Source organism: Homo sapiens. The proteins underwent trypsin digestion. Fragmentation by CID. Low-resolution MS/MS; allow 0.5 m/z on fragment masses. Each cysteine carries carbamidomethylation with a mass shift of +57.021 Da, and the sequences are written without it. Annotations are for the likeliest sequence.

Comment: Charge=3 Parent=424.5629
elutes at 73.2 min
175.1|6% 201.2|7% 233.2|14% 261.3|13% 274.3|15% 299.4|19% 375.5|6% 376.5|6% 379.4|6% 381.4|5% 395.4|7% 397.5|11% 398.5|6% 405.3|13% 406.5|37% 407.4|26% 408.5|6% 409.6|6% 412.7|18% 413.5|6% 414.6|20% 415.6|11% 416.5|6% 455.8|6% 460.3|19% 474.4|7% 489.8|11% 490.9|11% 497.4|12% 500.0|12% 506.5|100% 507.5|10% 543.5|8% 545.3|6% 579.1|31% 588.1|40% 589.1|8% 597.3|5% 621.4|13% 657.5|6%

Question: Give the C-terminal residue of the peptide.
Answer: Arginine (R)

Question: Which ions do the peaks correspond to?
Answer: 175.1 is y1, 274.3 is y2, 460.3 is y4, 597.3 is y5, 299.4 is y5^2+, 406.5 is y7^2+, 455.8 is y8^2+, 506.5 is y9^2+, 588.1 is y10^2+, 261.3 is b2, 500.0 is b9^2+, 497.4 is y9-18^2+, 579.1 is y10-18^2+, 657.5 is b6-18, 490.9 is b9-18^2+, 233.2 is a2

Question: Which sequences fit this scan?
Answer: PYTVTLHGEVR
Probability: 99%

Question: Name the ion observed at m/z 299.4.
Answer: The ion y5^2+ accounts for m/z 299.4: the last 5 residues (HGEVR), charge 2+.

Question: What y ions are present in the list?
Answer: y1, y2, y4, y5, y7, y8, y9 and y10.